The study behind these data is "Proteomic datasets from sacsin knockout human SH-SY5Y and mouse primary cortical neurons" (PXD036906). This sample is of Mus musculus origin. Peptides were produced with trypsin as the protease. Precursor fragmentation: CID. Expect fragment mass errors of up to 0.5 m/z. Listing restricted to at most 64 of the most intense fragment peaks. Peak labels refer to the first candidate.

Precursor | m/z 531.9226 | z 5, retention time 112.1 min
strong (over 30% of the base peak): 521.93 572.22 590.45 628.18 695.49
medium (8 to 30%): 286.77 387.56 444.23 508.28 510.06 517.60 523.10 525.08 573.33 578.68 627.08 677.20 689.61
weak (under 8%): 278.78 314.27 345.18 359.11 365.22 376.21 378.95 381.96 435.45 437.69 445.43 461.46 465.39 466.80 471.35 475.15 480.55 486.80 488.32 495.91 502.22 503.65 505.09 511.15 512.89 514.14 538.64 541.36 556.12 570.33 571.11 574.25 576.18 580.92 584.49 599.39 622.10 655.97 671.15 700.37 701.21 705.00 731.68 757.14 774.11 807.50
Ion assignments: 376.21 is y1 | 572.22 is y3 | 286.77 is y3(2+) | 521.93 is y5(2+) | 590.45 is y11(3+) | 628.18 is y12(3+) | 345.18 is b1 | 444.23 is b6(2+) | 700.37 is b10(2+) | 695.49 is b14(3+) | 677.20 is y13(3+) or y8-17(2+) | 573.33 is y3 M+1
Suggested sequence: [TMT6plex]-DPNAFLFDHLLTLK[TMT6plex]PVK[TMT6plex]
How sure: very high, 99%
Modifications: a TMT 6/10/11-plex tag on the N-terminus, a TMT 6/10/11-plex tag on K14 and a TMT 6/10/11-plex tag on K17 | Molecular formula: C118[13C]12H206N25[15N]3O30 | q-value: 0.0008 | From protein: Eukaryotic translation initiation factor 3 subunit M (Eif3m, Q99JX4) | Location: 214-230 | Organism: Mus musculus | Residues whose order the peaks leave open: P2-F5, F7-L10, L11-T12, L13-K14, P15-V16